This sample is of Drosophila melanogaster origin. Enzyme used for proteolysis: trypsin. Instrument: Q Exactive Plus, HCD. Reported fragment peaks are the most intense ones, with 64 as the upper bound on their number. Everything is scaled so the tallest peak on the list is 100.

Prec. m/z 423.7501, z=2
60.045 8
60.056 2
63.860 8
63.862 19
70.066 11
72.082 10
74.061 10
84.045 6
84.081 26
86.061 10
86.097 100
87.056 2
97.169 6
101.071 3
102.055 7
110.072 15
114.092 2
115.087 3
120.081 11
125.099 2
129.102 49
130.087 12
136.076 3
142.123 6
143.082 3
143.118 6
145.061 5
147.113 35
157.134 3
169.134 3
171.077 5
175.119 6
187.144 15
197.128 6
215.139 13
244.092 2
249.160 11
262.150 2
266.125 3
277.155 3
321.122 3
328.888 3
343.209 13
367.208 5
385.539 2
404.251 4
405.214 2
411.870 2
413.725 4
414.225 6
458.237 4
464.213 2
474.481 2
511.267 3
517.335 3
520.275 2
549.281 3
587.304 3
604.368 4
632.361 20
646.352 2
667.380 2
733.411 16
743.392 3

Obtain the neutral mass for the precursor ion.
M = (m/z − 1.00728) × 2 = 845.486 Da.

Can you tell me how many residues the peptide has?
Length: 7 residues.

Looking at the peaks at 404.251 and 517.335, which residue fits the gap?
The difference is 113.084, which corresponds to leucine or isoleucine (L/I), residue mass 113.084.

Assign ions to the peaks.
147.113 -> y1 +K | 404.251 -> y3 +KE | 517.335 -> y4 +L | 632.361 -> y5 +D | 733.411 -> y6 +T | 367.208 -> y6^2 | 215.139 -> b2 +LT | 129.102 -> y1-18 | 130.087 -> y1-17 | 197.128 -> b2-18 | 187.144 -> a2 | 74.061 -> immonium T | 84.045 -> immonium E-18 | 84.081 -> immonium K-17 | 86.097 -> immonium L/I | 102.055 -> immonium E

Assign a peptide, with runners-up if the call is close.
LTDLKEK
Confidence: highly likely, 95%
Next best: none

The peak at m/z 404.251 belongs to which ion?
m/z: 404.251 | Ion: y3 | Description: the last 3 residues (KEK), charge 1+

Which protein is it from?
Glutathione peroxidase (CG12013, Q86NS7), residues 124 to 130; it is shared, with other genes numbering 1.